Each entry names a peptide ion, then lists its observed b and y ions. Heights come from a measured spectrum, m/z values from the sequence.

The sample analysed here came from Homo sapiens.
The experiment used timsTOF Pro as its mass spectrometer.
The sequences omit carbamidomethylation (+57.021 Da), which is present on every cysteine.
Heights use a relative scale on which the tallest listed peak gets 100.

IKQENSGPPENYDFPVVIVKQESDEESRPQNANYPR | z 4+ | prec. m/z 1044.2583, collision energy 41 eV
picco 499.287: 57 b4;
picco 558.289: 43 y9^2;
picco 601.805: 62 y10^2;
picco 613.330: 57 b5;
picco 620.315: 43 y5;
picco 700.362: 43 b6;
picco 730.847: 26 y12^2;
picco 734.358: 22 y6;
picco 736.836: 67 b13^2;
picco 757.384: 40 b7;
picco 810.370: 100 b14^2;
picco 896.398: 62 y15^2;
picco 960.428: 65 y16^2;
picco 1024.475: 54 y17^2;
picco 1074.009: 60 y18^2;
picco 1080.532: 65 b10;
picco 1130.551: 15 y19^2;
picco 1278.146: 65 y22^2

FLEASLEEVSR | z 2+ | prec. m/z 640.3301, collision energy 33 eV
picco 261.160: 27 b2;
picco 262.151: 46 y2;
picco 361.219: 40 y3;
picco 390.202: 35 b3;
picco 461.239: 30 b4;
picco 490.262: 61 y4;
picco 548.271: 54 b5;
picco 619.305: 100 y5;
picco 661.356: 43 b6;
picco 732.389: 100 y6;
picco 790.398: 16 b7;
picco 819.421: 59 y7;
picco 890.458: 68 y8;
picco 1019.500: 82 y9;
picco 1132.584: 28 y10

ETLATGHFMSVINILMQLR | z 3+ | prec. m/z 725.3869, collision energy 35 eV
picco 547.302: 100 y4;
picco 660.386: 52 y5;
picco 773.470: 30 y6;
picco 887.513: 67 y7;
picco 972.531: 76 y17^2;
picco 988.456: 36 b9;
picco 1075.488: 15 b10;
picco 1174.556: 28 b11

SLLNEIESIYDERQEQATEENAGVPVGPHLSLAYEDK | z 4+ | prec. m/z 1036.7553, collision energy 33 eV
picco 314.207: 91 b3;
picco 557.293: 75 b5;
picco 615.312: 90 y11^2;
picco 670.377: 89 b6;
picco 713.372: 41 y13^2;
picco 799.420: 80 b7;
picco 886.452: 56 b8;
picco 910.439: 49 b15^2;
picco 938.483: 44 y8;
picco 948.479: 98 y18^2;
picco 999.536: 56 b9;
picco 1009.987: 56 b17^2;
picco 1099.042: 68 y21^2;
picco 1163.072: 79 y22^2;
picco 1282.093: 100 b22^2;
picco 1425.737: 57 y13

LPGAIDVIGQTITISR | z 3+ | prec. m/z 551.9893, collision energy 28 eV
picco 262.151: 100 y2;
picco 295.187: 92 y5^2;
picco 339.203: 30 b4;
picco 375.235: 26 y3;
picco 452.287: 25 b5;
picco 476.283: 61 y4;
picco 567.314: 46 b6;
picco 589.367: 27 y5;
picco 666.382: 67 b7;
picco 690.414: 35 y6;
picco 818.473: 43 y7;
picco 875.495: 38 y8;
picco 964.546: 22 b10;
picco 1065.594: 27 b11

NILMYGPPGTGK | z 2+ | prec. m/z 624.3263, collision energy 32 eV
picco 228.134: 51 b2;
picco 305.182: 35 y3;
picco 341.218: 69 b3;
picco 459.256: 37 y5;
picco 472.259: 54 b4;
picco 556.309: 100 y6;
picco 613.330: 76 y7;
picco 635.322: 13 b5;
picco 776.394: 54 y8;
picco 907.434: 77 y9;
picco 1020.518: 40 y10